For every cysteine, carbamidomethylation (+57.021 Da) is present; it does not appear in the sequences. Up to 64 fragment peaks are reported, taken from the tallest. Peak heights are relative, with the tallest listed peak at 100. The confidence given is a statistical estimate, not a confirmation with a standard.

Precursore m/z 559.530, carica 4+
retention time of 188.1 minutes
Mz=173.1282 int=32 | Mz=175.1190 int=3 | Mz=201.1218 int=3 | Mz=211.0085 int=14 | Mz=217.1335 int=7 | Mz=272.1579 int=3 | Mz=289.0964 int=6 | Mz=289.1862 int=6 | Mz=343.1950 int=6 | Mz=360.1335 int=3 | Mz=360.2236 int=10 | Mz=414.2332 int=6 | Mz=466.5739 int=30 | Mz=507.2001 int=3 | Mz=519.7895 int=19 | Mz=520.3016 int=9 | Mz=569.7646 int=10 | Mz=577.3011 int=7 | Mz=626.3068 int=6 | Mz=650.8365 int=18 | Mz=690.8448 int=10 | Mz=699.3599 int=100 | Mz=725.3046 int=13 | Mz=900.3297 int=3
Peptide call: CQAFFALPFDHLDREQLK (90%)
Calculated monoisotopic mass: 2234.0943 Da | Explained intensity: 64% | Protein match: Arsenate reductase (PP_2716, Q88JD3) | Neutral mass: 2234.091 Da | Stretches of unproven order: C1-Q2, F5-A6, H11-K18
Fragment matches:
Mz=173.1282 int=32 ion=none | Mz=175.1190 int=3 ion=none | Mz=201.1218 int=3 ion=none | Mz=211.0085 int=14 ion=none | Mz=217.1335 int=7 ion=none | Mz=272.1579 int=3 ion=none | Mz=289.0964 int=6 ion=b2 | Mz=289.1862 int=6 ion=none | Mz=343.1950 int=6 ion=none | Mz=360.1335 int=3 ion=b3 | Mz=360.2236 int=10 ion=none | Mz=414.2332 int=6 ion=none | Mz=466.5739 int=30 ion=y11+++ | Mz=507.2001 int=3 ion=b4 | Mz=519.7895 int=19 ion=y8++ | Mz=520.3016 int=9 ion=none | Mz=569.7646 int=10 ion=none | Mz=577.3011 int=7 ion=y9++ | Mz=626.3068 int=6 ion=none | Mz=650.8365 int=18 ion=y10++ | Mz=690.8448 int=10 ion=y11-NH3++ | Mz=699.3599 int=100 ion=y11++ | Mz=725.3046 int=13 ion=b6 | Mz=900.3297 int=3 ion=none

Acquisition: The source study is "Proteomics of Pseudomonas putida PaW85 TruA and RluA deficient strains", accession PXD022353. Species: Pseudomonas putida KT2440. Conditions of this sample: strain: PaW85 (KT2440 isogenic); material: whole cells; genotype: wild type; medium: M9 glucose + casamino acids; time: mid-log phase. enzyme=trypsin. The experiment used LTQ Orbitrap XL as its mass spectrometer.